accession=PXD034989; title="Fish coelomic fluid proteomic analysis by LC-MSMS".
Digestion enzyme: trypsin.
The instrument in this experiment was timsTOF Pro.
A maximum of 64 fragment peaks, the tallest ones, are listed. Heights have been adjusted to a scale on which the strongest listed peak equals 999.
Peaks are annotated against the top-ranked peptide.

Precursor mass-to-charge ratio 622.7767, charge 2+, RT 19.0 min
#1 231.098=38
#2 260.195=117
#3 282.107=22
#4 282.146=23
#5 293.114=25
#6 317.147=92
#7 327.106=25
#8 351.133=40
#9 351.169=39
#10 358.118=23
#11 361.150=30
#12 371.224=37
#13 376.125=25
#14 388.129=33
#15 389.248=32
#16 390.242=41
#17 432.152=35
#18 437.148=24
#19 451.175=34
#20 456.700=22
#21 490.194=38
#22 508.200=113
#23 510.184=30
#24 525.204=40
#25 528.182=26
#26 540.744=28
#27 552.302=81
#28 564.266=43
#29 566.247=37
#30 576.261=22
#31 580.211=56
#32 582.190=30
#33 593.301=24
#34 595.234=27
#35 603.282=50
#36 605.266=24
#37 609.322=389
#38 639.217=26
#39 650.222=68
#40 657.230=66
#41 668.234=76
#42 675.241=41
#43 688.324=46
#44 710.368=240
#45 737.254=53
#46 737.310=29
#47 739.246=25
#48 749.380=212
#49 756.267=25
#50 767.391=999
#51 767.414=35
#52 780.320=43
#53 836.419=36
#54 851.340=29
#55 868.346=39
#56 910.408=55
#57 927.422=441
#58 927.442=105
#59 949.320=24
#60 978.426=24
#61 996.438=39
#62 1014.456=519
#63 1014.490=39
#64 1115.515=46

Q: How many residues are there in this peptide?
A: A total of 11 residues.

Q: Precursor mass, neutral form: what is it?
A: Mass (neutral) 1243.539 Da, computed as (m/z − 1.00728) × 2.

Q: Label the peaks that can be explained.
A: y2 +LK = 260.20, y4 +YE = 552.30, y5 +G = 609.32, y6 +T = 710.37, y7 +G = 767.39, y8 +C(cam) = 927.42, y9 +S = 1014.46, y10 +T = 1115.52, b2 +ET = 231.10, y3-H2O = 371.22, y7-H2O = 749.38, y8-NH3 = 910.41, y9-H2O = 996.44, b7-H2O = 675.24, internal-YE = 293.11, internal-C(cam)GTG = 376.13

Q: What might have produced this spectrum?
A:
- ETSC(cam)GTGYELK - 99%